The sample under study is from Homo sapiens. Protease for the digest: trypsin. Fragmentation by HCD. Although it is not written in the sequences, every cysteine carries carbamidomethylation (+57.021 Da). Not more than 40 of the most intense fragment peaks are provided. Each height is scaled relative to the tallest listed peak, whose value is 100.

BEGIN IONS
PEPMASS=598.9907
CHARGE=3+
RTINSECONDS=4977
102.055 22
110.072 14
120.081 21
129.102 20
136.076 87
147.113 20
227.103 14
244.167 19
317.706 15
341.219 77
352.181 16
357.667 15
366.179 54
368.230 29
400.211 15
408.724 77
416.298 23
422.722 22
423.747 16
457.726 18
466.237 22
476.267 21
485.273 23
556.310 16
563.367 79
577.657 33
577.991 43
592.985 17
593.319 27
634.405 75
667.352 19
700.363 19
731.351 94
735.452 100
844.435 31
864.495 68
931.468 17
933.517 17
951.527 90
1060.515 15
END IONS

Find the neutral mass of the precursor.
A neutral mass of 1793.950 Da follows from (m/z − 1.00728) × 3.

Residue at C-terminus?
Lysine, written K.

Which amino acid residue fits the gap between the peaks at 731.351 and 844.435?
The spacing comes out at 113.084. That corresponds to leucine or isoleucine (L/I), residue mass 113.084.

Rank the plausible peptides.
IAREM(ox)NLSETAFIRK - confident, 99%

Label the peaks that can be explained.
102.06 -> Imm-E, 120.08 -> Imm-F, 129.10 -> y1-H2O, 147.11 -> y1, 317.71 -> y5^2, 357.67 -> b6-NH3^2, 366.18 -> b6^2, 368.23 -> y6^2, 416.30 -> y3, 422.72 -> b7^2, 423.75 -> y7-H2O^2, 457.73 -> b8-NH3^2, 466.24 -> b8^2, 476.27 -> y8^2, 563.37 -> y4, 577.66 -> prec-CH4SO^3, 577.99 -> prec-CH4SO^3 isotope, 592.99 -> prec-H2O^3, 593.32 -> prec-NH3^3, 634.41 -> y5, 667.35 -> b6-CH4SO, 731.35 -> b6, 735.45 -> y6, 844.44 -> b7, 864.50 -> y7, 931.47 -> b8, 933.52 -> y8-H2O, 951.53 -> y8, 1060.52 -> b9

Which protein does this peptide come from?
Phenazine biosynthesis-like domain-containing protein (PBLD, P30039), residues 38 to 52.

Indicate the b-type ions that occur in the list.
b6, b7, b8 and b9.

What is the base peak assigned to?
The ion at m/z 735.452 is y6, corresponding to the last 6 residues (TAFIRK), charge 1+.

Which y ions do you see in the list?
y1, y3, y4, y5, y6, y7 and y8.